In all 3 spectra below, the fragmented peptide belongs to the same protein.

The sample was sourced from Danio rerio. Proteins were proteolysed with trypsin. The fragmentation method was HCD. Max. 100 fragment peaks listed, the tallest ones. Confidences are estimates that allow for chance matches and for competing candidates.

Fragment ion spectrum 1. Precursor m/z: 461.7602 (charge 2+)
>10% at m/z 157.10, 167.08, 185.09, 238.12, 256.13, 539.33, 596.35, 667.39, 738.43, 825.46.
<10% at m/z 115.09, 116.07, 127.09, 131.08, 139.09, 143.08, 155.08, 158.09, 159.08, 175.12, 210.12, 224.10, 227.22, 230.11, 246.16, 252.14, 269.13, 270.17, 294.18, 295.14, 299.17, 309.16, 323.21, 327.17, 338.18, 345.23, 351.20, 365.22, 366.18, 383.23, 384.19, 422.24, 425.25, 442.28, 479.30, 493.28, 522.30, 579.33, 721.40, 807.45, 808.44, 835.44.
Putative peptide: PSAAGPPVAR (confidence 99%)
Fragment ions:
mz,ion
115.09,internal AA-CO
127.09,internal GP-CO
131.08,internal SA-CO
143.08,internal AA
155.08,internal GP
157.10,a2
158.09,y1-NH3
159.08,internal SA
167.08,b2-H2O
175.12,y1
185.09,b2
230.11,internal SAA
238.12,b3-H2O
246.16,y2
252.14,internal GPP
256.13,b3
270.17,y5 2+
294.18,internal PPV
299.17,a4
309.16,b4-H2O
327.17,b4
345.23,y3
351.20,internal GPPV
365.22,internal PPVA
366.18,b5-H2O
384.19,b5
425.25,y4-NH3
442.28,y4
522.30,y5-NH3
539.33,y5
579.33,y6-NH3
596.35,y6
667.39,y7
721.40,y8-NH3
738.43,y8
807.45,y9-H2O
808.44,y9-NH3
825.46,y9

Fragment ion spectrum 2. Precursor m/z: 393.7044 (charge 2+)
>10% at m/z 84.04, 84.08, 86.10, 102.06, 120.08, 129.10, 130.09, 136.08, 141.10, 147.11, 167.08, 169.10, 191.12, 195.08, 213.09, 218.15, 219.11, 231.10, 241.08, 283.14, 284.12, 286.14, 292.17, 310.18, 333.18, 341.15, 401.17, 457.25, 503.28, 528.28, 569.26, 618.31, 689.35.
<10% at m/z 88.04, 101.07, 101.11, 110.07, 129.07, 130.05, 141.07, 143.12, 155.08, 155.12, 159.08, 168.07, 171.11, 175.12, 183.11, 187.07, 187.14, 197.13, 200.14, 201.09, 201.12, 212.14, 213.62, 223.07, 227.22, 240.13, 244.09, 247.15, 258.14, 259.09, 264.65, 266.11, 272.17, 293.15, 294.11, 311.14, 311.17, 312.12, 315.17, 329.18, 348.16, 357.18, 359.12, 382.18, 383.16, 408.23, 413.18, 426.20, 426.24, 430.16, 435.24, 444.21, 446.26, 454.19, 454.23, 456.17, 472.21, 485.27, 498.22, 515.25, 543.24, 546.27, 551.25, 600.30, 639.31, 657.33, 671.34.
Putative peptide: PADGIDAK (confidence 99%)
Fragment ions:
mz,ion
84.08,imm K-NH3
86.10,imm L/I
88.04,imm D
101.11,imm K
129.10,y1-H2O
130.09,y1-NH3
141.10,a2
147.11,y1
169.10,b2
200.14,y2-H2O
201.12,y2-NH3
218.15,y2
244.09,internal ADG
266.11,b3-H2O
284.12,b3
286.14,internal DGI
315.17,y3-H2O
333.18,y3
341.15,b4
357.18,internal ADGI
401.17,internal DGID
426.24,a5
446.26,y4
454.23,b5
485.27,y5-H2O
503.28,y5
551.25,b6-H2O
569.26,b6
600.30,y6-H2O
618.31,y6
671.34,y7-H2O
689.35,y7

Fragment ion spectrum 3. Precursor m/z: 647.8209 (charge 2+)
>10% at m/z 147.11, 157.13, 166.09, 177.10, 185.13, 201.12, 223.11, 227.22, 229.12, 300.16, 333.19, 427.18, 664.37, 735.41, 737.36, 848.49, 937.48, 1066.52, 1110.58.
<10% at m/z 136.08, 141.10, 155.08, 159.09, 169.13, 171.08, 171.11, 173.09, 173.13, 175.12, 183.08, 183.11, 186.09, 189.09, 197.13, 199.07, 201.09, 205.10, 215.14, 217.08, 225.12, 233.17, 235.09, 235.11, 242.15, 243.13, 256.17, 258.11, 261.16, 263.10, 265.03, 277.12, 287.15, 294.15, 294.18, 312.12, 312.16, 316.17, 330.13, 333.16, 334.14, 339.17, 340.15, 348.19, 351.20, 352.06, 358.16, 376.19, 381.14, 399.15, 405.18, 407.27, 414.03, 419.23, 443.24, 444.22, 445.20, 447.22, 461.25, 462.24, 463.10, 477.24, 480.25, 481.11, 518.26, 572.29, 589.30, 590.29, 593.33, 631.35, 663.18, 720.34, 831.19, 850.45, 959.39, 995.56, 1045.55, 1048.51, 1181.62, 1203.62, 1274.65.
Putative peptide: DLESIFEQWK (confidence 99%)
Fragment ions:
mz,ion
147.11,y1
159.09,imm W
189.09,internal ES-CO
199.07,internal ES-H2O
201.12,a2
215.14,internal LE-CO
217.08,internal ES
225.12,internal LE-H2O
229.12,b2
233.17,internal IF-CO
243.13,internal LE
258.11,internal EQ
261.16,internal IF
277.12,internal FE
316.17,y2-NH3
333.19,y2
340.15,b3-H2O
348.19,internal SIF
358.16,b3
405.18,internal FEQ
427.18,b4-H2O
443.24,y3-H2O
444.22,y3-NH3
445.20,b4
461.25,y3
518.26,internal IFEQ
572.29,y4-H2O
590.29,y4
720.34,y5-NH3
737.36,y5
850.45,y6
937.48,y7
1048.51,y8-H2O
1066.52,y8

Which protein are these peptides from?
Insulin-like growth factor 2 mRNA-binding protein 3 (igf2bp3, Q9PW80).

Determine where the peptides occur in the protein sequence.
DLESIFEQWK (17-26), PADGIDAK (446-453), PSAAGPPVAR (571-580).

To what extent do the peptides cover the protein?
They cover 28 of 582 residues (5%).